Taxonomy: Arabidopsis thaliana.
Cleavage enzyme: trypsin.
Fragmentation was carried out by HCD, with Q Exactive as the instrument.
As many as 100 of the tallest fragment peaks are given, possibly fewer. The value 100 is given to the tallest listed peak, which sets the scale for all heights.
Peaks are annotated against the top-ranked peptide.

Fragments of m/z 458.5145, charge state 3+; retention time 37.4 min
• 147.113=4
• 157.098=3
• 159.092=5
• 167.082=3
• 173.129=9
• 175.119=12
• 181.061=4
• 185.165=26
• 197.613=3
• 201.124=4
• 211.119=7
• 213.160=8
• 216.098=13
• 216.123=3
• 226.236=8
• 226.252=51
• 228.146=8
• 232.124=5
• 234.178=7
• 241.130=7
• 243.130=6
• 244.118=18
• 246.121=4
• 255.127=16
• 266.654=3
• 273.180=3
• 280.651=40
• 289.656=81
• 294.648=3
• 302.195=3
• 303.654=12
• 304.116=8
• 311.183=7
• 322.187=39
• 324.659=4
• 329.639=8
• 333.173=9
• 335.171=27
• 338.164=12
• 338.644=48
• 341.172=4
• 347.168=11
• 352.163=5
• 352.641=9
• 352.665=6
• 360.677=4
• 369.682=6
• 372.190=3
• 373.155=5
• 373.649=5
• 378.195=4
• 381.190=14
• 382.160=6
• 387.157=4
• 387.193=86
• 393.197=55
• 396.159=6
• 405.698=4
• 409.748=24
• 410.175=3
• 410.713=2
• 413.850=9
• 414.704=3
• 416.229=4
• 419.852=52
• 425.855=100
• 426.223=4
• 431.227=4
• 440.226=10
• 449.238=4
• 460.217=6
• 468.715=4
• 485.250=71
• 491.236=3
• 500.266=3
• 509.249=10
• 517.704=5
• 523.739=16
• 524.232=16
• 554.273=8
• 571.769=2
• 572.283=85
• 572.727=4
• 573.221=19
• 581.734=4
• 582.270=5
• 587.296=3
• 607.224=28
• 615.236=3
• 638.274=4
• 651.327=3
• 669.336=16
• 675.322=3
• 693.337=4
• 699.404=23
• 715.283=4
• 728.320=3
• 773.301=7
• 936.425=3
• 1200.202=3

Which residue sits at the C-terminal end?
R, that is, arginine.

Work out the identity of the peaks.
y1 = 175.119, b2-17 = 211.119, b2 = 228.146, y3^2 = 243.130, b5-98^2 = 304.116, b3-98 = 311.183, y2 = 322.187, y5^2 = 335.171, b6-98^2 = 352.641, y6-98^2 = 369.682, b7-98^2 = 396.159, p-98^3 = 425.855, b4-98 = 440.226, y3 = 485.250, y4-18 = 554.273, y4 = 572.283, b5-98 = 607.224, y5-18 = 651.327, y5 = 669.336

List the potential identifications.
ART[Phospho]ES[Phospho]PSYFR, 99%